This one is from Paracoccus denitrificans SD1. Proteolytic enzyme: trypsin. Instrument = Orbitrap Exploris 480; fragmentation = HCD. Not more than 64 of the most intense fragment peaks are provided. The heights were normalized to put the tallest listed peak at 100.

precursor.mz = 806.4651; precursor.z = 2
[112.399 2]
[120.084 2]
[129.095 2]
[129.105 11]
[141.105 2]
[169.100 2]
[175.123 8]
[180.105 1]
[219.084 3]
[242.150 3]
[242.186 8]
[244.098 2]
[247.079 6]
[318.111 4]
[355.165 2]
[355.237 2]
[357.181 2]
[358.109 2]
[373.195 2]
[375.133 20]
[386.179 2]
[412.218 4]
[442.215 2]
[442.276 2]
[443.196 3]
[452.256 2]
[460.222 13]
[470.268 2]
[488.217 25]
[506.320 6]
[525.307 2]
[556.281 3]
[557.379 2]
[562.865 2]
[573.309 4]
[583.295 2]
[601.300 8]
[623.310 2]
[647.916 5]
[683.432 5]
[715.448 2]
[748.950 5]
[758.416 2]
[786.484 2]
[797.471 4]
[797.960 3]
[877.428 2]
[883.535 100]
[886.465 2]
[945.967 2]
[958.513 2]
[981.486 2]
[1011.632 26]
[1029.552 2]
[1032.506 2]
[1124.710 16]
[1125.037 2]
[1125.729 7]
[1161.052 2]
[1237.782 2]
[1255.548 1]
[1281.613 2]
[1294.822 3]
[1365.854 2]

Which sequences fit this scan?
DMAGLLKPASAGILVR
Confidence: 0.99

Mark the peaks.
557.379 y5+, 715.448 y7+, 786.484 y8+, 883.535 y9+, 442.276 y9++, 1011.632 y10+, 506.320 y10++, 1124.710 y11+, 562.865 y11++, 1237.782 y12+, 1294.822 y13+, 647.916 y13++, 1365.854 y14+, 683.432 y14++, 748.950 y15++, 247.079 b2+, 318.111 b3+, 375.133 b4+, 488.217 b5+, 601.300 b6+, 583.295 b6-H2O+, 460.222 a5+, 573.309 a6+, 797.471 precursor-H2O++, 797.960 precursor-NH3++, 242.150 int(AGL), 242.186 int(LK), 355.237 int(AGLL)

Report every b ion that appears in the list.
b2, b3, b4, b5 and b6.

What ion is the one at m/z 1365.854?
The peak at m/z 1365.854 is y14+: the last 14 residues (AGLLKPASAGILVR), charge 1+.